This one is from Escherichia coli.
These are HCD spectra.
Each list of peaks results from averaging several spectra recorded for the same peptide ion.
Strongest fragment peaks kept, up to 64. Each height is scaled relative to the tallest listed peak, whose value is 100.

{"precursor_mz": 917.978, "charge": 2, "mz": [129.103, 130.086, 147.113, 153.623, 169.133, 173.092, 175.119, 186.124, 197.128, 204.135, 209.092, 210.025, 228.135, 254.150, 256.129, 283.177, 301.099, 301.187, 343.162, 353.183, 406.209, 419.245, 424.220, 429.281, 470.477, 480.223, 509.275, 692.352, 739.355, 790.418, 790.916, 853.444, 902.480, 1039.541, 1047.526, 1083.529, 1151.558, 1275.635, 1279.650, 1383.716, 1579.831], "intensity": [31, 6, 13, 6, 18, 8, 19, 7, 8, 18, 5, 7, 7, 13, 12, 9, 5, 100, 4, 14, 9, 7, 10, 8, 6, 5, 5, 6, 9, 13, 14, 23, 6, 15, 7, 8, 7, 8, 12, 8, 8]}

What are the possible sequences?
1. (fo)-NIPVGSTVHNVEMKPGK | secure, 99%

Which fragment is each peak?
y1-H2O+ 129.103, y1-NH3+ 130.086, y1+ 147.113, internal-PV-CO 169.133, y2-H2O+ 186.124, internal-PV 197.128, y2+ 204.135, a2+ 228.135, internal-PVG 254.150, b2+ 256.129, y3-H2O+ 283.177, y3+ 301.187, internal-NVE 343.162, b3+ 353.183, y4+ 429.281, internal-HNVE 480.223, b5+ 509.275, y13++ 692.352, y15++ 790.418, y15++ isotope 790.916, y8+ 902.480, y9+ 1039.541, b10+ 1047.526, b12+ 1275.635, y13+ 1383.716, y15+ 1579.831

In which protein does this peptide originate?
Large ribosomal subunit protein uL2 (rplB, P60422), residues 134 to 150.

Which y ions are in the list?
y1, y2, y3, y4, y8, y9, y13 and y15.

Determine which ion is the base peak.
Identity of m/z 301.187: y3+ - the last 3 residues (PGK), charge 1+.

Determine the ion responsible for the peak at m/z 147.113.
Ion y1+ is the peak at m/z 147.113: the last residue (K), charge 1+.